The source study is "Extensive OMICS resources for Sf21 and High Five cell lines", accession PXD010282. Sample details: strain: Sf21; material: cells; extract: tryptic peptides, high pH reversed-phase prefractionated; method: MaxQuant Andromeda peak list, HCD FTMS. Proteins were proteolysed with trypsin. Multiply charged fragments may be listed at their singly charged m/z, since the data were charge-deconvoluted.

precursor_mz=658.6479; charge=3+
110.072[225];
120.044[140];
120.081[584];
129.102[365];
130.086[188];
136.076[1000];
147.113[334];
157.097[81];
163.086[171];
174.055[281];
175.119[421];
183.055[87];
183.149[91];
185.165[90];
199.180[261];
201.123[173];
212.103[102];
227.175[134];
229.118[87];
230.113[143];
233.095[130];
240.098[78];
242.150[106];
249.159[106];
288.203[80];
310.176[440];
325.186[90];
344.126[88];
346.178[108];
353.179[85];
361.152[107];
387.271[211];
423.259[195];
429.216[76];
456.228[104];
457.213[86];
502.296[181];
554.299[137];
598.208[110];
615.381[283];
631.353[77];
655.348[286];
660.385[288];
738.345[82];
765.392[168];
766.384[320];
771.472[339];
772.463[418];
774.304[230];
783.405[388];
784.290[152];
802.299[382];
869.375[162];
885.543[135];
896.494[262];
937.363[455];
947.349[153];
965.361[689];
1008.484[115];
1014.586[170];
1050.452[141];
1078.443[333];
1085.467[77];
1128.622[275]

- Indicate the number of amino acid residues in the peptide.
  Its length is 16 residues.

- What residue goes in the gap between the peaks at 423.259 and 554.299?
  The gap equals 131.040 and corresponds to methionine (M), which has a residue mass of 131.040.

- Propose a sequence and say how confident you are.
  TN[Deamidated]DHEGFYLIQTMLYK, probability 0.95

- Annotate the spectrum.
  136.076 imm Y | 965.361 b8 | 120.081 imm F | 937.363 a8 | 310.176 y2 | 783.405 y6 | 802.299 b7 | 129.102 y1-H2O | 147.113 y1 | 1078.443 b9 | 766.384 y6-NH3 | 655.348 y5 | 896.494 y7 | 199.180 LI-CO internal | 774.304 a7 | 110.072 imm H | 423.259 y3 | 130.086 y1-NH3 | 765.392 y6-H2O | 947.349 b8-H2O | 784.290 b7-H2O | 230.113 QT internal | 1050.452 a9 | 554.299 y4 | 227.175 LI internal | 233.095 TM internal | 598.208 b5 | 346.178 TML internal | 361.152 QTM internal | 242.150 IQ internal | 212.103 QT-H2O internal

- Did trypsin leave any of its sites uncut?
  None.

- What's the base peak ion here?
  That's imm Y at m/z 136.076, in other words the immonium ion of tyrosine.

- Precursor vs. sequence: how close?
  m/z calculated: 658.6486. Resulting error: -1.1 ppm.